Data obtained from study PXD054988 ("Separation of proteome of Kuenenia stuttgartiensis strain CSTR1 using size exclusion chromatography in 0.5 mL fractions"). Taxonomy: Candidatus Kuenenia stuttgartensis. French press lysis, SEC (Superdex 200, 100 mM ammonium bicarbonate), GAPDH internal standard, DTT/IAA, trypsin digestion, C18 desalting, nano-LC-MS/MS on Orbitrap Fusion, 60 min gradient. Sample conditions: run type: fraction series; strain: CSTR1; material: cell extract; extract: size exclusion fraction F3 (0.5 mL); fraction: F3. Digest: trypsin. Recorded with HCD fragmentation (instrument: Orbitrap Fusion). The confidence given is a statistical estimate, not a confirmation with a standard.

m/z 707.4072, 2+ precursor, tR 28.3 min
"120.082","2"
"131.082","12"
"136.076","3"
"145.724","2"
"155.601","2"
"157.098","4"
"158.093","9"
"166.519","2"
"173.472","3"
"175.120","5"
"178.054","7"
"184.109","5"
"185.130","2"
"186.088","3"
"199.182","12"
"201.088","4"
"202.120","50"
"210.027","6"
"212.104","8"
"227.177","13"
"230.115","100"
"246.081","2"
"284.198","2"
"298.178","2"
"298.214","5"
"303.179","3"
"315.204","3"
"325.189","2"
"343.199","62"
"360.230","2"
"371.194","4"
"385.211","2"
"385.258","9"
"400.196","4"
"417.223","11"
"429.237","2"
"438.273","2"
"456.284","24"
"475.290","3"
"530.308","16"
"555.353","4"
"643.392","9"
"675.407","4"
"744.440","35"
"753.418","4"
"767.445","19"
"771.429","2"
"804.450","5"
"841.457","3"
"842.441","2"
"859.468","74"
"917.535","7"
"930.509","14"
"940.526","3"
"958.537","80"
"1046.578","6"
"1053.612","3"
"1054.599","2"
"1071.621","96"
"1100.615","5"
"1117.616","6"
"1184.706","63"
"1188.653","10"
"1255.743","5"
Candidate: (cam)-TAILVDTIINQR
Assignment confidence: 0.80
Other possibilities: anything else, probability 0.20
Marked peaks: a1 at 131.08, y1-NH3 at 158.09, y1 at 175.12, int AI at 185.13, int IL-CO at 199.18, a2 at 202.12, b2-H2O at 212.10, int IL at 227.18, b2 at 230.12, int AIL at 298.21, y2 at 303.18, a3 at 315.20, b3-H2O at 325.19, b3 at 343.20, y3-NH3 at 400.20, y3 at 417.22, int LVDT at 429.24, b4-H2O at 438.27, b4 at 456.28, y4 at 530.31, b5 at 555.35, y5 at 643.39, y6 at 744.44, b7-H2O at 753.42, b7 at 771.43, y7-H2O at 841.46, y7-NH3 at 842.44, y7 at 859.47, y8-H2O at 940.53, y8 at 958.54, y9-H2O at 1053.61, y9-NH3 at 1054.60, y9 at 1071.62, y10 at 1184.71, y11 at 1255.74